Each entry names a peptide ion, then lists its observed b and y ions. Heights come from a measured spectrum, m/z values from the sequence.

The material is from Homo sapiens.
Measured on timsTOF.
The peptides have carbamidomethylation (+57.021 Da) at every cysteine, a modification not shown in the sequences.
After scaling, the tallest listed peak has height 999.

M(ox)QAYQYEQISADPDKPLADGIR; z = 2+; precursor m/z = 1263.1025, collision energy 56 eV
345.22 999 y3
741.43 816 y7
869.52 987 y8
1081.60 280 y10
1171.51 280 b9

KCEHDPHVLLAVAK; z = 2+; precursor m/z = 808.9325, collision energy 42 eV
317.22 231 y3
388.26 179 y4
418.18 447 b3
501.34 425 y5
555.23 485 b4
670.26 634 b5
713.49 477 y7
850.55 298 y8
904.37 276 b7
947.60 336 y9
1003.44 999 b8
1199.69 75 y11
1300.65 171 b11
1470.75 67 b13

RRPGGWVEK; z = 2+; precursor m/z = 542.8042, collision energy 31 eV
276.16 694 y2
313.21 873 b2
375.22 547 y3
561.30 894 y4
618.32 778 y5
675.35 999 y6
710.38 641 b6
772.40 831 y7
809.45 494 b7
928.50 620 y8

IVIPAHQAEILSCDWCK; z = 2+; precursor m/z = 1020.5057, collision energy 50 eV
307.14 262 y2
326.24 535 b3
493.22 979 y3
631.39 636 b6
855.31 999 y6
959.53 474 b9
1081.48 636 y8
1185.70 293 b11
1210.52 91 y9
1281.56 525 y10
1409.62 141 y11

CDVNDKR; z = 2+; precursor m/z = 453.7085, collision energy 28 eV
276.06 999 b2
303.21 900 y2
375.13 633 b3
532.28 746 y4
631.35 816 y5
746.38 464 y6

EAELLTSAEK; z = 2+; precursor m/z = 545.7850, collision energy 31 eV
201.09 250 b2
276.16 359 y2
330.13 395 b3
347.19 286 y3
434.22 359 y4
443.21 270 b4
535.27 999 y5
648.36 552 y6
761.44 510 y7
890.48 47 y8
961.52 276 y9

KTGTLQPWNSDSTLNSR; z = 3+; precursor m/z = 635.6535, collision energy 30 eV
363.71 999 b7 2+
376.19 701 y3
489.28 260 y4
590.33 324 y5
629.36 489 b6
638.80 356 y11 2+
677.36 319 y6
792.38 510 y7
879.42 553 y8
912.49 287 b8
993.46 218 y9
1179.54 234 y10

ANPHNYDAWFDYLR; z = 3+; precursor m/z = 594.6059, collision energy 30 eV
349.16 248 b6 2+
357.18 531 y5 2+
420.20 405 b4
451.27 326 y3
534.24 244 b5
535.23 197 b9 2+
566.29 244 y4
697.31 397 b6
713.36 999 y5
812.33 161 b7
883.37 433 b8
899.44 232 y6
970.48 236 y7
1069.45 83 b9

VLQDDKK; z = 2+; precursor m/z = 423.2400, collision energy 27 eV
275.21 344 y2
390.23 817 y3
505.26 405 y4
633.32 304 y5
746.40 999 y6

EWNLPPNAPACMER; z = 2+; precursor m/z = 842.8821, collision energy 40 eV
316.13 552 b2
430.17 917 b3
543.26 425 b4
595.23 403 y4
763.32 999 y6
834.36 320 y7
851.40 462 b7
1019.49 432 b9
1045.46 432 y9
1142.51 895 y10
1255.59 343 y11

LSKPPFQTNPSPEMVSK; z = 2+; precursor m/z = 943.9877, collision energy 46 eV
329.22 375 b3
690.35 912 y6
798.45 150 b7
874.43 649 y8
899.50 999 b8
1197.63 762 b11
1461.70 412 y13
1554.76 500 b14
1558.76 562 y14

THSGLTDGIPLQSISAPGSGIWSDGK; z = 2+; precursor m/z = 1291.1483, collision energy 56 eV
496.25 999 b5
592.27 266 y5
597.30 533 b6
712.33 733 b7
762.38 555 y7
769.35 400 b8
882.43 733 b9
1003.48 666 y10
1161.55 910 y12
1220.63 621 b12

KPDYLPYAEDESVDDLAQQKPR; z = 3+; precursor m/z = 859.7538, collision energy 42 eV
272.17 917 y2
364.21 999 y6 2+
400.27 394 y3
504.25 641 b4
617.33 247 b5
656.38 101 y5
714.38 614 b6
727.42 412 y6
948.48 82 b8
955.53 559 y8
980.97 495 y17 2+
1070.56 358 y9